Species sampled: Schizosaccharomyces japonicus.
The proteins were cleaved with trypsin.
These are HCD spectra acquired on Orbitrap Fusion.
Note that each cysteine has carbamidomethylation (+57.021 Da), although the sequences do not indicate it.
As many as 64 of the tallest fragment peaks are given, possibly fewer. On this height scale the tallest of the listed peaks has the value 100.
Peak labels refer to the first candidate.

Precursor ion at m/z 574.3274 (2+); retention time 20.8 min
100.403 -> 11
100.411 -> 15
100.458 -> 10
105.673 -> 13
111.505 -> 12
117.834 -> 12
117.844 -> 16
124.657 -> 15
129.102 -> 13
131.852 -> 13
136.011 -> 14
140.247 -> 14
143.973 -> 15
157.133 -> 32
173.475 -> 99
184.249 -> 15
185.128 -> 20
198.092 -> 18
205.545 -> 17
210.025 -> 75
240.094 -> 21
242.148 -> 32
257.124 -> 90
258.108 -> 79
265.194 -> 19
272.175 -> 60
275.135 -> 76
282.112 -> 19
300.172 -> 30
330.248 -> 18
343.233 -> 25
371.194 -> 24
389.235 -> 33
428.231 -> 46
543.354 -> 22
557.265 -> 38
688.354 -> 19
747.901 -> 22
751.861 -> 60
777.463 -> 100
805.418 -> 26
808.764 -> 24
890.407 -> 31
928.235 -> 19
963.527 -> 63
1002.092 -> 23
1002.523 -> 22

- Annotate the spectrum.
    343.233 y3
  543.354 y5
  272.175 y5^2
  777.463 y7
  389.235 y7^2
  963.527 y9
  185.128 b2
  242.148 b3
  371.194 b4
  805.418 b8
  129.102 y1-18
  688.354 b7-18
  157.133 a2

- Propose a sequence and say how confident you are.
  ALGEPHTVPVK
How sure: fairly confident, 95%
Lower-ranked matches: none close